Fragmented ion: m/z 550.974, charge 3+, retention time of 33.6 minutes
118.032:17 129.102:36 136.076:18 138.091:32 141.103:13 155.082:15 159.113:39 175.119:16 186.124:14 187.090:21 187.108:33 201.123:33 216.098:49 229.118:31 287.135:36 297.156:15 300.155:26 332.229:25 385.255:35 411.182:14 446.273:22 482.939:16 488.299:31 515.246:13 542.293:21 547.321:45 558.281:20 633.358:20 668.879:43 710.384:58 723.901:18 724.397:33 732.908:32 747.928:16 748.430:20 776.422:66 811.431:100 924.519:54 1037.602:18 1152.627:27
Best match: VSQALDILTYTNK(cam)K, probability 70%
Neutral mass: 1649.900 Da
Explained peaks:
129.102	y1-H2O
136.076	immonium Y
159.113	a2
187.108	b2
201.123	int(LD-CO)
216.098	int(SQ)
229.118	int(LD)
287.135	int(SQA)
297.156	b3-H2O
300.155	int(ALD)
332.229	y2
446.273	y3
547.321	y4
633.358	y10^2
668.879	y11^2
710.384	y5
723.901	y12-H2O^2
724.397	y12-NH3^2
732.908	y12^2
776.422	y13^2
811.431	y6
924.519	y7
1037.602	y8
1152.627	y9

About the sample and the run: Conditions of this sample: method: data-dependent acquisition. The protein sample was treated with trypsin for digestion. Fragmentation method: HCD.